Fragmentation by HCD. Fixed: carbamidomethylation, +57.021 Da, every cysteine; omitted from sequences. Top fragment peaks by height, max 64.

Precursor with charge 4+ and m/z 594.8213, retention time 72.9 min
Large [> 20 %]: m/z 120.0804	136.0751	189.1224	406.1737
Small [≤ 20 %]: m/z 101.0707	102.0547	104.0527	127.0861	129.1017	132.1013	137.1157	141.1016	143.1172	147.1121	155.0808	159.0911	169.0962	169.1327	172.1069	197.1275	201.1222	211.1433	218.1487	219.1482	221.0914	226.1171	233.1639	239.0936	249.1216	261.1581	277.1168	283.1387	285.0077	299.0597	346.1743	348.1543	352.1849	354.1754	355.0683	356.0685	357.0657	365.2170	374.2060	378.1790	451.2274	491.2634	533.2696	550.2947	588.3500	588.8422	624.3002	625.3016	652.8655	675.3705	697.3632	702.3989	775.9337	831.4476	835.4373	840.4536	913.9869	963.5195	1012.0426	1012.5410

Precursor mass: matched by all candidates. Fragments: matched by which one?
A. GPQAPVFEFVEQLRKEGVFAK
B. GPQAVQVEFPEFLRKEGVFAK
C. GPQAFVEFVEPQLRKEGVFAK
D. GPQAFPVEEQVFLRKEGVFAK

A, peptide GPQAPVFEFVEQLRKEGVFAK. In terms of matched b and y ions, the counts are 18 for A, 8 for B, 9 for C and 11 for D.

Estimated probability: 0.99
Ion assignments:
Imm-Q: 101.0707
Imm-E: 102.0547
Imm-F: 120.0804
a2: 127.0861
y1-H2O: 129.1017
internal AP-CO: 141.1016
y1: 147.1121
b2: 155.0808
internal AP: 169.0962
internal PV-CO: 169.1327
internal PV: 197.1275
y2-NH3: 201.1222
y2: 218.1487
internal PQ: 226.1171
internal FE-CO: 249.1216
y5 2+: 261.1581
internal FE: 277.1168
b3: 283.1387
b4: 354.1754
y3: 365.2170
b5: 451.2274
b6-NH3: 533.2696
b6: 550.2947
y10 2+: 588.3500
y11 2+: 652.8655
b7: 697.3632
y12 2+: 702.3989
y13 2+: 775.9337
y14-H2O 2+: 831.4476
y14 2+: 840.4536
y15 2+: 913.9869
y16 2+: 963.5195
y17 2+: 1012.0426
y17 2+ isotope: 1012.5410